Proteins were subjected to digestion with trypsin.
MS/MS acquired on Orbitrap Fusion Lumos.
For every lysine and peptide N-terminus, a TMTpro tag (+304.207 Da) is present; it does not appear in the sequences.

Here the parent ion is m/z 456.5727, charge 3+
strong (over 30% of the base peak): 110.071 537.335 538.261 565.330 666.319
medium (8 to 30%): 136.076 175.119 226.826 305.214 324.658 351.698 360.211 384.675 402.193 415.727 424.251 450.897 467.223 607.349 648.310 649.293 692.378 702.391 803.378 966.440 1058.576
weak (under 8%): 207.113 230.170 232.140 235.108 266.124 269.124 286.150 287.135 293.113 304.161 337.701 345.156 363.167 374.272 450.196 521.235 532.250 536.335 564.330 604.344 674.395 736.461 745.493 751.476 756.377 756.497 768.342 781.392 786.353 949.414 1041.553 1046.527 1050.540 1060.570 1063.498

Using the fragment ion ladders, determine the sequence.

The precursor appears at m/z 456.5727 with charge 3+; its neutral mass is 1366.696 Da.

Starting from water plus a proton (19.018), the y series reads from the C-terminus:
y1 175.119: +156.101 = R
y2 304.161: +129.042 = E
y3 467.223: +163.062 = Y
y4 538.261: +71.038 = A
y5 666.319: +128.058 = Q
y6 803.378: +137.059 = H
y7 966.440: +163.062 = Y
Going from the last y ion to the whole peptide (MH+): 401.26 = P with the terminal +304.21

b ladder from the N-terminus, baseline proton = 1.007:
b2 565.330: +564.323 = a mass that would fit L/I + M(+15.99), or P + Y, after taking off the terminal +304.21
b3 702.391: +137.061 = H

The peptide that matches is PYHQAYER, with a calculated mass of 1366.695 Da.

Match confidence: 99%
Assignments: 110.071 imm H, 136.076 imm Y, 175.119 y1, 207.113 internal-AY-CO, 235.108 internal-AY, 266.124 internal-HQ, 286.150 y2-H2O, 287.135 y2-NH3, 293.113 internal-YE, 304.161 y2, 305.214 cleaved tag, 324.658 y5-H2O++, 351.698 b3++, 363.167 internal-QAY, 374.272 a1, 402.193 y6++, 415.727 b4++, 450.196 y3-NH3, 450.897 prec-NH3+++, 467.223 y3, 521.235 y4-NH3, 537.335 a2, 538.261 y4, 565.330 b2, 648.310 y5-H2O, 649.293 y5-NH3, 666.319 y5, 674.395 a3, 702.391 b3, 786.353 y6-NH3, 803.378 y6, 949.414 y7-NH3, 966.440 y7, 1046.527 b6-H2O